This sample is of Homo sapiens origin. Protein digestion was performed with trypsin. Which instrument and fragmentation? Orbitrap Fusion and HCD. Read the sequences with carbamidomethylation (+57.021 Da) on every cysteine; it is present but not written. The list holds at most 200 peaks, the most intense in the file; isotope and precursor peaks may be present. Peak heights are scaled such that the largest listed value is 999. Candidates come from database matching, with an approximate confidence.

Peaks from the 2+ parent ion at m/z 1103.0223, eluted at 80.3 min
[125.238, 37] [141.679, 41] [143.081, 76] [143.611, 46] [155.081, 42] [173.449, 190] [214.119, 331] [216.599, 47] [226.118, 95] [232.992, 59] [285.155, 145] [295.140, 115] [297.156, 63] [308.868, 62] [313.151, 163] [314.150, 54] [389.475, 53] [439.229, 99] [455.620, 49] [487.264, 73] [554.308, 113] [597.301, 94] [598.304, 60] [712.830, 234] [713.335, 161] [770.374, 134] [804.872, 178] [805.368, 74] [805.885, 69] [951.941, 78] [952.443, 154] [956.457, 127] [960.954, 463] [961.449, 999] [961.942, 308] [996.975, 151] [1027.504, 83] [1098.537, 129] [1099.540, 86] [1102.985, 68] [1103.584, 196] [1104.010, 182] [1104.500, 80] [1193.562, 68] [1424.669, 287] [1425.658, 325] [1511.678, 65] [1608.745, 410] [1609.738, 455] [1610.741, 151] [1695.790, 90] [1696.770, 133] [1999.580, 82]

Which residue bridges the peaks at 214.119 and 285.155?
A residue mass of 71.037, that of alanine (A), matches the observed gap of 71.036.

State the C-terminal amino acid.
The residue is arginine (R).

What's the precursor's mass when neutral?
2204.030 Da, from (m/z − 1.00728) × 2.

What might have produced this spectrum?
AAAAPGASPSPGGDAAWSEAGPGPR 99%

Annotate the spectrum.
961.449: y21++ 13C
960.954: y21++
1609.738: y17+ 13C
1608.745: y17+
214.119: b3+
1424.669: y15+
712.830: y15++
804.872: y17++
313.151: int PGAS
713.335: y15++ 13C
952.443: y21-NH3++
1610.741: y17+ 13C2
285.155: b4+
770.374: y8+
1098.537: y11+
956.457: y9+
554.308: y6+
439.229: b6+
226.118: int APG
597.301: b8+
1695.790: y18+
1099.540: y11+ 13C
1027.504: y10+
951.941: y21-H2O++
143.081: b2+
805.368: y17++ 13C
1511.678: y16+
297.156: int AAPG
598.304: b8+ 13C
155.081: int PG

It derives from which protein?
DNA mismatch repair protein Msh6 (MSH6, P52701), residues 34 to 58.

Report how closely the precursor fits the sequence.
The calculated value is m/z 1103.0196, and the resulting error is +2.4 ppm.

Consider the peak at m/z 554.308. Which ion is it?
Identity of m/z 554.308: y6+ - the last 6 residues (AGPGPR), charge 1+.